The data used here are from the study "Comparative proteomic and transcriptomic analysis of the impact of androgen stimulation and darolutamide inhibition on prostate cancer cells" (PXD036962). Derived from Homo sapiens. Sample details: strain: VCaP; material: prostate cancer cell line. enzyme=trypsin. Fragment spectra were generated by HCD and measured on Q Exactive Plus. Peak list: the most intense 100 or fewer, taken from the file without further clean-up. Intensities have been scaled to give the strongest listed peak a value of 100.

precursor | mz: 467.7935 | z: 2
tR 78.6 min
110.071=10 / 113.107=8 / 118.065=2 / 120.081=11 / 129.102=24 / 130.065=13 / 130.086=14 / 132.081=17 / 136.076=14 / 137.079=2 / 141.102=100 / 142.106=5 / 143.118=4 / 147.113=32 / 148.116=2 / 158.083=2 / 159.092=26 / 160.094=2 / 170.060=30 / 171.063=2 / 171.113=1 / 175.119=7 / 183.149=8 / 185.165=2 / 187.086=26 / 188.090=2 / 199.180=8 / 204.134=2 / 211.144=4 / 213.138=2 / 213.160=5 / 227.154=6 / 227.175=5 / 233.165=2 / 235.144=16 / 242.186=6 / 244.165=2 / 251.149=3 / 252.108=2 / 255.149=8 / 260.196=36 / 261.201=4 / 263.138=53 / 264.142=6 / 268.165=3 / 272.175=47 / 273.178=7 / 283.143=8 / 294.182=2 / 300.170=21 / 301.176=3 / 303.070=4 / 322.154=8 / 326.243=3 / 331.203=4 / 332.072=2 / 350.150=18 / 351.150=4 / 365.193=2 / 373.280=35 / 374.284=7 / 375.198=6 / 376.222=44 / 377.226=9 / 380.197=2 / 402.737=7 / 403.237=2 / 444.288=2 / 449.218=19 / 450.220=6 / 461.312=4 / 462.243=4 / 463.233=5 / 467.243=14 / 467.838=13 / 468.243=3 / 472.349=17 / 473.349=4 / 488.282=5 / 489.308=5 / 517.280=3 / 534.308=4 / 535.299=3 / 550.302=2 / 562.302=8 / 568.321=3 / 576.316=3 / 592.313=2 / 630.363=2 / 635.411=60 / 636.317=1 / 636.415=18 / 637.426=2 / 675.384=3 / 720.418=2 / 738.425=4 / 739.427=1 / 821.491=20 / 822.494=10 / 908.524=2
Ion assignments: 147.113 y1+ +K; 260.196 y2+ +L; 373.280 y3+ +L; 472.349 y4+ +V; 635.411 y5+ +Y; 821.491 y6+ +W; 300.170 b2+ +LW; 463.233 b3+ +Y; 562.302 b4+ +V; 675.384 b5+ +L; 129.102 y1-H2O+; 130.086 y1-NH3+; 242.186 y2-H2O+; 402.737 y6-NH3++; 272.175 a2+; 534.308 a4+; 326.243 internal VLL; 376.222 internal YVL; 449.218 internal WYV; 489.308 internal YVLL; 136.076 imm. Y; 159.092 imm. W; 137.079 imm. Y iso1; 148.116 y1+ iso1; 160.094 imm. W iso1; 261.201 y2+ iso1; 273.178 a2+ iso1; 301.176 b2+ iso1; 374.284 y3+ iso1; 377.226 internal YVL iso1; 403.237 y6-NH3++ iso1; 450.220 internal WYV iso1; 473.349 y4+ iso1; 636.415 y5+ iso1; 822.494 y6+ iso1
Peptide matches:
1) LWYVLLK, confident, 99%
Modified residues: none
Molecular formula: C49H75N9O9
Calculated mass: 933.5688 Da
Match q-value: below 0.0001
Source protein: Large ribosomal subunit protein uL29m (MRPL47, Q9HD33)
Residues: 101-107
Neutral mass: 933.572 Da
Residues the ladder does not order: none